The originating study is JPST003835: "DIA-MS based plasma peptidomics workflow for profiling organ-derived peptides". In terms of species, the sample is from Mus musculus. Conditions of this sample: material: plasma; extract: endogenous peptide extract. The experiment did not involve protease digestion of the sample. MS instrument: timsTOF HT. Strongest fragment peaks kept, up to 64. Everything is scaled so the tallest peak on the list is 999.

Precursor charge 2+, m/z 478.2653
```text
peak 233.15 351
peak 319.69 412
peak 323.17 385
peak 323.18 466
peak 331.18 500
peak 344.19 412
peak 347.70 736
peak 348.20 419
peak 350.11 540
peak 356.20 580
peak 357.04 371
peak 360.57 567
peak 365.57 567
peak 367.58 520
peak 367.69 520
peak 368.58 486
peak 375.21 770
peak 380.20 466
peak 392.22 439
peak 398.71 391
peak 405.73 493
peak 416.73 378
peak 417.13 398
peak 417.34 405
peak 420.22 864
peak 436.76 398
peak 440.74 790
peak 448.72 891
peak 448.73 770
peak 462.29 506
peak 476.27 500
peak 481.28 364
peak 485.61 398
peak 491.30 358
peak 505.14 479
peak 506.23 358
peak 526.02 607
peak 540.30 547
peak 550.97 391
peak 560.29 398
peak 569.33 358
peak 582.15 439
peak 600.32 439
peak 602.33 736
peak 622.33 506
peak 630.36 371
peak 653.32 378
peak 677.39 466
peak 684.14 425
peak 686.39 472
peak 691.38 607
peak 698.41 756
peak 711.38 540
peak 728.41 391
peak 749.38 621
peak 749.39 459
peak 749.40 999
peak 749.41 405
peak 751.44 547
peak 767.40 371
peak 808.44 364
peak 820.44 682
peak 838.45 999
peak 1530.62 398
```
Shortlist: {"FGSKFVTAV": 0.99}
Molecular formula: C46H70N10O12 | Share of listed intensity explained: 17% | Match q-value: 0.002 | Protein match: Nuclear protein localization protein 4 homolog (Nploc4, P60670) | Observed mass: 954.516 Da | Stretches of unproven order: S3-K4, F5-T7
Fragment matches:
b7-H2O²⁺: 375.21
b4: 420.22
b7-H2O: 749.40
y7: 751.44
b7: 767.40
y8: 808.44
b8-H2O: 820.44
b8: 838.45